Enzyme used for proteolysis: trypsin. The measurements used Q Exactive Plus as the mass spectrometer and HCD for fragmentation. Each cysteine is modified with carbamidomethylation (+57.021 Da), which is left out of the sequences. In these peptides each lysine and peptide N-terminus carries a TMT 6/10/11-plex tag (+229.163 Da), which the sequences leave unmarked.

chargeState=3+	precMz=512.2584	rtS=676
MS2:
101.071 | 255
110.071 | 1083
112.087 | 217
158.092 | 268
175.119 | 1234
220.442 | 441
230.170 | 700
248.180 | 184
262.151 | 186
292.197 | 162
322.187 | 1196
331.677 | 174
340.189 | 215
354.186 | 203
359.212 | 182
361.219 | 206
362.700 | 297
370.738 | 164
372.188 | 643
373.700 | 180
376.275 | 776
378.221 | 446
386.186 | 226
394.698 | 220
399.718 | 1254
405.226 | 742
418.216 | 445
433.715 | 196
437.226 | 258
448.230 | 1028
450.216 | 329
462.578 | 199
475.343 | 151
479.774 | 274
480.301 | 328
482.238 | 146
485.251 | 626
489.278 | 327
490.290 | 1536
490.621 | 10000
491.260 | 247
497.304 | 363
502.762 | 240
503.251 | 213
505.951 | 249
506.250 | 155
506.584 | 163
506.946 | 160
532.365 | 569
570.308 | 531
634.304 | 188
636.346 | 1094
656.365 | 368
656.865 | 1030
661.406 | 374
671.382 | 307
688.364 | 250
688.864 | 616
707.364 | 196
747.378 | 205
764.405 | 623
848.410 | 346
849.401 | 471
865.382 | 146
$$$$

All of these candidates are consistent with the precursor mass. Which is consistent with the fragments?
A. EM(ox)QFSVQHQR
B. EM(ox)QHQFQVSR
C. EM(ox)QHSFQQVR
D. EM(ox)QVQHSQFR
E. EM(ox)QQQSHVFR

Option B: EM(ox)QHQFQVSR. Series b and y, matched ions: 4 for A, 11 for B, 6 for C, 5 for D and 5 for E.

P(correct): 99%
Identified fragments: [(175.119, "y1"), (262.151, "y2"), (361.219, "y3"), (489.278, "y4"), (636.346, "y5"), (764.405, "y6"), (359.212, "b1"), (506.250, "b2"), (634.304, "b3"), (386.186, "b4++"), (450.216, "b5++"), (158.092, "y1-NH3"), (747.378, "y6-NH3"), (373.700, "y6-H2O++"), (570.308, "b3-CH4SO"), (707.364, "b4-CH4SO"), (506.584, "precursor-NH3+++"), (101.071, "imm. Q"), (110.071, "imm. H"), (112.087, "imm. R-NH3"), (230.170, "intact tag")]